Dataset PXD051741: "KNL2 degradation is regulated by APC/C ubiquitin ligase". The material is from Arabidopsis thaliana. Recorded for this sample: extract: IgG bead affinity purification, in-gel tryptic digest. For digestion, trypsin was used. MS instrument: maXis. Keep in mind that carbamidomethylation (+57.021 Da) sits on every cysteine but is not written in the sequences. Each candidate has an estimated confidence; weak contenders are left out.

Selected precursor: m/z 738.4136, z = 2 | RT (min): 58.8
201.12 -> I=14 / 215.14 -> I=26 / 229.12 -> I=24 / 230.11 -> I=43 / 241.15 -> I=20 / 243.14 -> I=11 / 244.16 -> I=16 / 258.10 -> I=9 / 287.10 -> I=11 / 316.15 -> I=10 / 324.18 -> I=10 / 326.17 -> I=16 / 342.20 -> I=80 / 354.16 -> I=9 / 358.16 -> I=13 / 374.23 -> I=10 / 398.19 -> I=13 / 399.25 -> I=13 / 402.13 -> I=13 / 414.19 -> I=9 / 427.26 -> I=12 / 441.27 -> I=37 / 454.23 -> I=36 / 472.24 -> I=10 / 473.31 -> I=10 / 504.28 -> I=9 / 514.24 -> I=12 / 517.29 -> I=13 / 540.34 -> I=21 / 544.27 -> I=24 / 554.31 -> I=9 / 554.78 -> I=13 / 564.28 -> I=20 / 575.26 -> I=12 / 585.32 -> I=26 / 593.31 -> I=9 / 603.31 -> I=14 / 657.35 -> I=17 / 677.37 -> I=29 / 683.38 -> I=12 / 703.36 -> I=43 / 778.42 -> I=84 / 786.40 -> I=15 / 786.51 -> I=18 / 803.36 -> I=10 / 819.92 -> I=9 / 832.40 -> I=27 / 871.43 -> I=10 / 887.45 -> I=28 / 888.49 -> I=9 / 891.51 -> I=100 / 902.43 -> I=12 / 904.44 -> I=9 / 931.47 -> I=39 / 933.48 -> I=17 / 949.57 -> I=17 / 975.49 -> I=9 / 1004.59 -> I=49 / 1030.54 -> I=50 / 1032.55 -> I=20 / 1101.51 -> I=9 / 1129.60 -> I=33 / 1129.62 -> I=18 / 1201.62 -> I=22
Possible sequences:
1. EITQLLTLQNFR 99%
Modified residues: none
Elemental formula: C66H110N18O20
Cleavages seen: 6 of 11
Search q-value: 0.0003
Neutral mass: 1474.813 Da
Order taken from the database: E1-I2, T3-Q4, Q9-R12
Peak labels: 564.28 [y4], 677.37 [y5], 778.42 [y6], 891.51 [y7], 1004.59 [y8], 243.14 [b2], 472.24 [b4], 585.32 [b5], 326.17 [b3-H2O], 454.23 [b4-H2O], 215.14 [a2]